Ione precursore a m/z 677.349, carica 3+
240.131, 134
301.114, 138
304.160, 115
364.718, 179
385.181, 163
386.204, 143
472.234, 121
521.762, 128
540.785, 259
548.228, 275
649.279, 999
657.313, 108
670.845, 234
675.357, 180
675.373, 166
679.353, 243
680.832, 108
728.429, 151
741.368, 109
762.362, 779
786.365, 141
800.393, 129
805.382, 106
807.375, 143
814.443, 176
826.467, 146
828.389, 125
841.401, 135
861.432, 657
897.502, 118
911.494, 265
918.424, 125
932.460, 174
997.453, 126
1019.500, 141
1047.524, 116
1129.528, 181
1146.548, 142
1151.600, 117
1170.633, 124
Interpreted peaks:
m/z 304.160: y2
m/z 548.228: y4
m/z 649.279: y5
m/z 762.362: y6
m/z 861.432: y7
m/z 932.460: y8
m/z 1019.500: y9
m/z 826.467: b7
m/z 897.502: b8
m/z 540.785: b10-H2O++
m/z 1151.600: b11-H2O
m/z 386.204: internal IANS
Ranked matches:
* IKENIDIANSAVLTDEER, probability 0.99
Modifications: none
Chemical formula: C85H144N24O33
Monoisotopic mass: 2029.0328 Da
Share of listed intensity explained: 48%
Backbone bonds with an ion: 9 of 17
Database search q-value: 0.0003
Precursor neutral mass: 2029.025 Da
Residues the ladder does not order: I1-I7, D15-E16, E17-R18

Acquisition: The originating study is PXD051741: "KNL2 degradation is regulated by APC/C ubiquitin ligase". Sample from Arabidopsis thaliana. GS-tagged KNL2 was affinity-purified on IgG magnetic beads from PSB-D cell extracts, separated by SDS-PAGE, and the gel lanes were sliced and digested in-gel with trypsin. Peptides were run on a C18 nanoLC coupled to a maXis plus UHR-QTOF with DDA and CID. Sample details: extract: IgG bead affinity purification, in-gel tryptic digest. Enzymatic digestion was performed using trypsin. Instrument used: maXis.